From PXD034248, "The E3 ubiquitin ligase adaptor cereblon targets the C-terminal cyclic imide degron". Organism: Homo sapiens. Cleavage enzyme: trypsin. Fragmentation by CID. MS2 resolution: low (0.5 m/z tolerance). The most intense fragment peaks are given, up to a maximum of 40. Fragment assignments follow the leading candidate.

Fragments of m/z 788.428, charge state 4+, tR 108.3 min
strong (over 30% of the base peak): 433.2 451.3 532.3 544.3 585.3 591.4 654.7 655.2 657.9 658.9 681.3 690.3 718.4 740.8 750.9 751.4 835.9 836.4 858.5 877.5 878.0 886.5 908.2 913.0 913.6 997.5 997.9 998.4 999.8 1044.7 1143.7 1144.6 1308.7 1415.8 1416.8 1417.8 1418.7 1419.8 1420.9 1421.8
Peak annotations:
y5	544.3
y6 +H	681.3
y12	1308.7
y12^2	654.7
y13^2 +A	690.3
y14^2 +T	740.8
b5^2	657.9
b6^2 +W	750.9
b8^2 +AV	835.9
b9^2 +T	886.5
b14^2	1143.7
Likeliest peptide: [TMTpro]-K[TMTpro]VWYEWAVTAPVC[Carbamidomethyl]SAIHNPTGR [fairly high, 90%]
Modified residues: a TMTpro tag on the N-terminus, a TMTpro tag on K1 and carbamidomethylation on C13; Molecular formula: C132[13C]14H222N34[15N]4O37S; Protein: Protein arginine N-methyltransferase 5 (PRMT5, O14744); Neutral mass: 3149.683 Da; Residues whose order the peaks leave open: K1-E5, A7-V8, P11-S14, A15-I16, N18-R22